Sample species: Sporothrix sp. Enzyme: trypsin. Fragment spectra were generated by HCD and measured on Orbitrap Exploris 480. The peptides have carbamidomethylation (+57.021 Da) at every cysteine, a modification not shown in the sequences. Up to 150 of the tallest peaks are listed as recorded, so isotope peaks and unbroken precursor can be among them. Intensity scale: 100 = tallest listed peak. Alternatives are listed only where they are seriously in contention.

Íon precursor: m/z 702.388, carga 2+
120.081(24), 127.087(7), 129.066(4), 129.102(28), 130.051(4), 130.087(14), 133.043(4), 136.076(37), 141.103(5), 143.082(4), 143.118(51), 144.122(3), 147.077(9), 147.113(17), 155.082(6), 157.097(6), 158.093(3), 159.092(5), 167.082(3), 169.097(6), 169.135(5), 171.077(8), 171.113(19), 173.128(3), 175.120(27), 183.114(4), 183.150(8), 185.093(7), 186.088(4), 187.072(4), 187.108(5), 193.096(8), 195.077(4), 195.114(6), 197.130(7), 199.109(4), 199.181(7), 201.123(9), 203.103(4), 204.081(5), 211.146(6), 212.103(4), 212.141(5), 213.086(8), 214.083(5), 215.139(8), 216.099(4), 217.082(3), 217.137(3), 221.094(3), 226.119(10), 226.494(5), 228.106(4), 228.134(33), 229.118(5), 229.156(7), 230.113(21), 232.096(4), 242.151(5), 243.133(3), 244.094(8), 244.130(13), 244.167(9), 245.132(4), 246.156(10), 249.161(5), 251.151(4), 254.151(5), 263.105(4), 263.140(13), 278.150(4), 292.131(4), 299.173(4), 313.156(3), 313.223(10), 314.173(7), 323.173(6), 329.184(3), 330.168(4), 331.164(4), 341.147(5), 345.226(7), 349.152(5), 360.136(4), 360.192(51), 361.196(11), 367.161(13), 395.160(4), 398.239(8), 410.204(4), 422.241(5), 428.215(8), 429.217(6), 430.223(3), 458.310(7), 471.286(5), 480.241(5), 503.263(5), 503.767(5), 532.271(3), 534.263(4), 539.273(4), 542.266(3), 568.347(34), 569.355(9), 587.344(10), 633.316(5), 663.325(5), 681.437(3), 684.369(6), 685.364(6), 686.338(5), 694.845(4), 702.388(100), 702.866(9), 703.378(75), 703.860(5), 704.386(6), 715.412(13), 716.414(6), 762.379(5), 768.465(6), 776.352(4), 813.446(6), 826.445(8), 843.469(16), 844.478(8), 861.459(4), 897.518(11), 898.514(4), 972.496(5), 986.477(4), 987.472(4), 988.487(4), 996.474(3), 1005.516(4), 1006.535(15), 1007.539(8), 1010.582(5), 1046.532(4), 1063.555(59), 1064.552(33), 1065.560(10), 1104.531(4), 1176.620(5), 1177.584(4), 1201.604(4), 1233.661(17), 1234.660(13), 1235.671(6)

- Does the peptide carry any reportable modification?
  No.

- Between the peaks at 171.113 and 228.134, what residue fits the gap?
  The observed gap, 57.021, agrees with the residue mass of glycine (G), 57.021.

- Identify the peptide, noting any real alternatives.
  1) AVGIGYQQEVLAR, probability 99%

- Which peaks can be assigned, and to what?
  136.076 is Imm-Y | 143.118 is a2 | 144.122 is a2 13C | 158.093 is y1-NH3 | 171.113 is b2 | 175.120 is y1 | 228.134 is b3 | 246.156 is y2 | 349.152 is int(GYQ) | 398.239 is b5 | 422.241 is y7++ | 458.310 is y4 | 503.767 is y8++ | 587.344 is y5 | 702.388 is precursor++ | 715.412 is y6 | 716.414 is y6 13C | 826.445 is y7-NH3 | 843.469 is y7 | 844.478 is y7 13C | 1006.535 is y8 | 1007.539 is y8 13C | 1046.532 is y9-NH3 | 1063.555 is y9 | 1064.552 is y9 13C | 1065.560 is y9 13C2 | 1233.661 is y11 | 1234.660 is y11 13C | 1235.671 is y11 13C2